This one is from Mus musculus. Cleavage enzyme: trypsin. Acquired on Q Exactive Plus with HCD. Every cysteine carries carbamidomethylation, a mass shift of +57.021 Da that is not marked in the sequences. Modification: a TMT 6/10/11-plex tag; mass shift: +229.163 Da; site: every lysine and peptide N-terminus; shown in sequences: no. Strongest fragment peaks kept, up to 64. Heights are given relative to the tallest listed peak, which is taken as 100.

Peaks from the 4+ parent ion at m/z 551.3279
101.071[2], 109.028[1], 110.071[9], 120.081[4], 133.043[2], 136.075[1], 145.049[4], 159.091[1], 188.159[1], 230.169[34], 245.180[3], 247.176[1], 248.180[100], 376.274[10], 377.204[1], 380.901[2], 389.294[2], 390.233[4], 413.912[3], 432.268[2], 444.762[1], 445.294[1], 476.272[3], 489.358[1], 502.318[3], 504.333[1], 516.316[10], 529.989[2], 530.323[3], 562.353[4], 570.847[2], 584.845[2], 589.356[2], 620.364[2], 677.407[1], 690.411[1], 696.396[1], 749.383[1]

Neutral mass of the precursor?
Result 2201.282 Da; calc: (m/z − 1.00728) × 4.

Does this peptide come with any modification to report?
No, nothing to report.

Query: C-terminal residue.
Lysine (K).

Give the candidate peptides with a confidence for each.
1. FKEPAHALAFQQK (prob. 0.99)

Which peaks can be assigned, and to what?
101.071	Imm-Q
110.071	Imm-H
120.081	Imm-F
230.169	tag ion
376.274	y1
390.233	y4++
413.912	b7+++
432.268	b3++
504.333	y2
516.316	b5++
584.845	b6++
620.364	b7++

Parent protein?
RNA-binding protein 33 (Rbm33, Q9CXK9), residues 1201 to 1213.

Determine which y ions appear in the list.
y1, y2 and y4.